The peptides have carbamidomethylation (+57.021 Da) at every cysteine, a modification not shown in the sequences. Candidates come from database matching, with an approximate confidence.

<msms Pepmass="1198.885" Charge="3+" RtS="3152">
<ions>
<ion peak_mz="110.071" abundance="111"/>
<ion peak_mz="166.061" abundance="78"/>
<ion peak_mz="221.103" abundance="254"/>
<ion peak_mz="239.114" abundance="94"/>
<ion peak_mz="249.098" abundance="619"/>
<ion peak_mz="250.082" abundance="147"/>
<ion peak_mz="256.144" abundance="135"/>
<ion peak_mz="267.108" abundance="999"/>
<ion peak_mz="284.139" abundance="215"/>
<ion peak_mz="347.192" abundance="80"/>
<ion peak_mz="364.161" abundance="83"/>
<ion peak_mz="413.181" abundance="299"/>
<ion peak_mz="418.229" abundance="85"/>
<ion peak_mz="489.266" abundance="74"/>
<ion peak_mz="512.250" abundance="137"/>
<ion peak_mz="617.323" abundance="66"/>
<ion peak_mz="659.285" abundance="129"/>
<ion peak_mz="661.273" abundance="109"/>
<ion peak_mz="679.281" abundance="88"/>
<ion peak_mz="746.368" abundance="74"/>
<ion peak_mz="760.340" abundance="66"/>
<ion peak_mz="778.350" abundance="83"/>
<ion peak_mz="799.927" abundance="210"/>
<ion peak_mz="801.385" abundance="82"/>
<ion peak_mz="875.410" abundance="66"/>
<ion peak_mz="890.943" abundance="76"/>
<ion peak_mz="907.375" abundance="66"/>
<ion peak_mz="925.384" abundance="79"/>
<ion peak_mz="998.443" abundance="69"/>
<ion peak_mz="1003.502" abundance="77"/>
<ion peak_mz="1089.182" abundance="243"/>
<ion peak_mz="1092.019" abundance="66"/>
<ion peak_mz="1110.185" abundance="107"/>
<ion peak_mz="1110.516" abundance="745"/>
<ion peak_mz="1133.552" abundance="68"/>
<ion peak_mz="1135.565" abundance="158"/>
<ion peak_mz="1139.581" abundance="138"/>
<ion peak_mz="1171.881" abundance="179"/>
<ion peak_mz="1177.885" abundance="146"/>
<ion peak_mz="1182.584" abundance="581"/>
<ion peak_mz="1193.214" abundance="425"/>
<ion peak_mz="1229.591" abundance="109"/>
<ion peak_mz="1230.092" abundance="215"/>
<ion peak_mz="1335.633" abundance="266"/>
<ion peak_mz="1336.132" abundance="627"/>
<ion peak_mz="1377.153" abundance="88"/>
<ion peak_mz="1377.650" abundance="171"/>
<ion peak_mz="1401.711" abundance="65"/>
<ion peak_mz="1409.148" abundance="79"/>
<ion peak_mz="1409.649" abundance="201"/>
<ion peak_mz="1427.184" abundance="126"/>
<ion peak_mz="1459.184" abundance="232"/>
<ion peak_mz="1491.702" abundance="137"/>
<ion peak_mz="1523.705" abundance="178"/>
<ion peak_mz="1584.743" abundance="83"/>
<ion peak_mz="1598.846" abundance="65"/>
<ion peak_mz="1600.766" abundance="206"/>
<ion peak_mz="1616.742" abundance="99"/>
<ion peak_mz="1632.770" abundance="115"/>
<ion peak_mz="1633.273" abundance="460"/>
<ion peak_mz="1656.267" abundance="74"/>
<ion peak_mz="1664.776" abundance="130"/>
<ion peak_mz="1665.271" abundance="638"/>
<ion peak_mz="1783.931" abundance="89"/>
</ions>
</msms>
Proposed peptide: EHPWEVM[Oxidation]PDLYFYRDPEEIEKEEQAAAEK
Conf.: 0.99
Modifications: oxidation on M7
Chemical formula: C161H232N38O54S
Calculated mass: 3593.6297 Da
Share of listed intensity explained: 52%
Bond coverage: 14 of 28
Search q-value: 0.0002
Measured neutral mass: 3593.633 Da
Peak labels:
m/z 347.192: y3+ +AEK
m/z 418.229: y4+ +A
m/z 489.266: y5+ +A
m/z 617.323: y6+ +Q
m/z 746.368: y7+ +E
m/z 875.410: y8+ +E
m/z 1003.502: y9+ +K
m/z 1600.766: y14+
m/z 1229.591: y20++
m/z 1335.633: y22++ +PD
m/z 1409.148: y23++ +M[Oxidation]
m/z 1664.776: y27++
m/z 1110.185: y27+++
m/z 267.108: b2+ +EH
m/z 364.161: b3+ +P
m/z 679.281: b5+ +WE
m/z 778.350: b6+ +V
m/z 925.384: b7+ +M[Oxidation]
m/z 1377.153: y23-CH4SO++
m/z 1632.770: y27-CH4SO++
m/z 1656.267: y27-NH3++
m/z 249.098: b2-H2O+
m/z 661.273: b5-H2O+
m/z 760.340: b6-H2O+
m/z 907.375: b7-H2O+
m/z 239.114: a2+
m/z 1193.214: p-NH3+++
m/z 413.181: int. PWE
m/z 512.250: int. PWEV
m/z 659.285: int. PWEVM[Oxidation]
m/z 110.071: H immonium
m/z 1230.092: y20++ isotope
m/z 1336.132: y22++ isotope
m/z 1377.650: y23-CH4SO++ isotope
m/z 1409.649: y23++ isotope

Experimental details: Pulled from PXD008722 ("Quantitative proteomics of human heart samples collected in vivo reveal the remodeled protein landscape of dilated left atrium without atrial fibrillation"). Taxonomy: Homo sapiens. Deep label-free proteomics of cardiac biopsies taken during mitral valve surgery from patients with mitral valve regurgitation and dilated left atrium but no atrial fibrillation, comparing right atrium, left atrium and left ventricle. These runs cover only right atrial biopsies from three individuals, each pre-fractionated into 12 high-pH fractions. Experimental condition: material: right atrium biopsy; clinical group: mitral valve regurgitation; fraction: 12. Digestion was done with trypsin. Fragmentation by HCD; spectra measured on Q Exactive.